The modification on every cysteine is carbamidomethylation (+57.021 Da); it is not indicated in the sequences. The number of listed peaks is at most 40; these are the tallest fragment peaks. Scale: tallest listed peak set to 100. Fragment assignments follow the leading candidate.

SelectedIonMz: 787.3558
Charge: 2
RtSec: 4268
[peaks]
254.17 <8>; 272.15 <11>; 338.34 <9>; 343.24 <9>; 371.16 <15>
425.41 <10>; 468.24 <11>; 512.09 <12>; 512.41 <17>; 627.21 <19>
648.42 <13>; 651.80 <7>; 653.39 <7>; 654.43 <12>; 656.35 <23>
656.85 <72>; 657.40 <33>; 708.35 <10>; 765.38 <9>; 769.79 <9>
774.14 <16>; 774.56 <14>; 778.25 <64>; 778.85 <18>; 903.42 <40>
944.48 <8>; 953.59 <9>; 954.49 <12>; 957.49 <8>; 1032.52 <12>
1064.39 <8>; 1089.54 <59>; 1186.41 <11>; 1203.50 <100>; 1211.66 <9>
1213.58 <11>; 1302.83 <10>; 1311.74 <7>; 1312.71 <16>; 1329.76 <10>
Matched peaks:
y(2) 338.34
y(3) 425.41
y(4) 512.41
y(5) 627.21
y(6) 774.14
y(7) 903.42
y(8) 1032.52
y(9) 1089.54
y(10) 1203.50
y(11) 1302.83
y(11)^2 651.80
y(12)^2 708.35
b(3) 272.15
b(4) 371.16
y(10)-17 1186.41
b(3)-18 254.17
b(5)-17 468.24
b(7)-18 653.39
b(7)-17 654.43
a(4) 343.24
precursor-18^2 778.25
Best candidate: GTLVNGEEFDSSYR
Match probability: 99%
Other contenders: nothing close
Precursor mass error: -5.4 ppm; Bond coverage: 11 of 13; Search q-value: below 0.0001; Protein match: peptidylprolyl isomerase (AB1Y20_008117, A0AB34IUI5); Residues: 72-85

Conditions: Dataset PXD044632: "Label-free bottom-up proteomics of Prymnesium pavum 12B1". The origin of the sample is Prymnesium parvum. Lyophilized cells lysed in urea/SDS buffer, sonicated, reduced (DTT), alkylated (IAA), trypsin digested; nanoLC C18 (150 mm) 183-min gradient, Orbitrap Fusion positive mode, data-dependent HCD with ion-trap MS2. Sample details: strain: 12B1; material: lyophilized cell pellet; extract: tryptic peptides (urea/SDS lysate). Enzyme used for proteolysis: trypsin. Fragment spectra were generated by CID and measured on Orbitrap Fusion. MS2 resolution: low (0.5 m/z tolerance).